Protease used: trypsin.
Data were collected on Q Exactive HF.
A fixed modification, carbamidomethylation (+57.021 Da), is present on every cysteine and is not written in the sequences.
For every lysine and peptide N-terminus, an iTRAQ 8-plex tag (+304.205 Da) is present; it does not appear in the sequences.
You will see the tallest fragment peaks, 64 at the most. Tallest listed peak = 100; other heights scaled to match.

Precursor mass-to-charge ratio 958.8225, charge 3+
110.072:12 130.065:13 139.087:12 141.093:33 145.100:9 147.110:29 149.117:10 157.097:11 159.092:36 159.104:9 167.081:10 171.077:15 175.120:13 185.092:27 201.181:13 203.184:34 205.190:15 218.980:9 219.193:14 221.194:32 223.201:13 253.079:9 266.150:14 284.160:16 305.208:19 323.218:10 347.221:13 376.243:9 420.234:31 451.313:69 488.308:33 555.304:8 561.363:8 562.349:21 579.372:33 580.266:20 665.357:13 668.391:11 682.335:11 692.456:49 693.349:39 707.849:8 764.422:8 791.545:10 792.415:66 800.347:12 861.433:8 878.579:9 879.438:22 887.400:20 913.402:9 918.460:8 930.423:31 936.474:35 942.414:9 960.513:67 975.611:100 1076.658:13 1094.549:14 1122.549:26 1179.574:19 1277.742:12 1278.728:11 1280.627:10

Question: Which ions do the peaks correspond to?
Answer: 451.313 (y1); 579.372 (y2); 692.456 (y3); 975.611 (y6); 488.308 (y6^2+); 1076.658 (y7); 1277.742 (y10); 420.234 (b1); 580.266 (b2); 693.349 (b3); 792.415 (b4); 879.438 (b5); 936.474 (b6); 1122.549 (b7); 1179.574 (b8); 1280.627 (b9); 561.363 (y2-H2O); 562.349 (y2-NH3); 861.433 (b5-H2O); 918.460 (b6-H2O); 665.357 (a3); 764.422 (a4); 1094.549 (a7); 157.097 (PS-CO internal); 167.081 (PS-H2O internal); 185.092 (PS internal); 266.150 (PSV-H2O internal); 284.160 (PSV internal); 159.092 (imm(W))

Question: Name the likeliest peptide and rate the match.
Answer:
#1 DCIVSGWGTTSEGGSTPSVLQK (confident)